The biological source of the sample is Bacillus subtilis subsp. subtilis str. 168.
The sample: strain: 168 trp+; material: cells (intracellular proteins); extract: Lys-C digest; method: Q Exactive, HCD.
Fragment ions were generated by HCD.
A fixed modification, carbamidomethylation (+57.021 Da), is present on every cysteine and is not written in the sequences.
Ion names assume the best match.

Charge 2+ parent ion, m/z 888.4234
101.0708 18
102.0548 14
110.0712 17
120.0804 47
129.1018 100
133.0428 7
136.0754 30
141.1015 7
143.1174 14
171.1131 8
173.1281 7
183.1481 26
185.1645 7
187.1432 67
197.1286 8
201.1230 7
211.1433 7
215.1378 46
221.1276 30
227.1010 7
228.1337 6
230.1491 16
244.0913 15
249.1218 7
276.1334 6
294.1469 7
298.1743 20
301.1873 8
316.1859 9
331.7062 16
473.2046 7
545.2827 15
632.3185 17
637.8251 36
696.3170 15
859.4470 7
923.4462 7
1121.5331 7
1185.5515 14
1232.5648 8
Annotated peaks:
m/z 294.1469: y2
m/z 696.3170: y6
m/z 923.4462: y8
m/z 1185.5515: y10
m/z 215.1378: b2
m/z 316.1859: b3
m/z 129.1018: y1-H2O
m/z 230.1491: y2-CH4SO
m/z 632.3185: y6-CH4SO
m/z 859.4470: y8-CH4SO
m/z 197.1286: b2-H2O
m/z 298.1743: b3-H2O
m/z 187.1432: a2
m/z 101.0708: Q immonium
m/z 120.0804: F immonium
Matches: {"TITFQDFNLSSDLM[Oxidation]K": "90%"}
Monoisotopic mass: 1774.8448 Da
Matched intensity: 55%
Cleavages seen: 6 of 14
Protein's organism: Bacillus subtilis
Residues whose order the peaks leave open: T1-I2, F4-Q5, D6-F7, N8-L9, S10-L13, M14-K15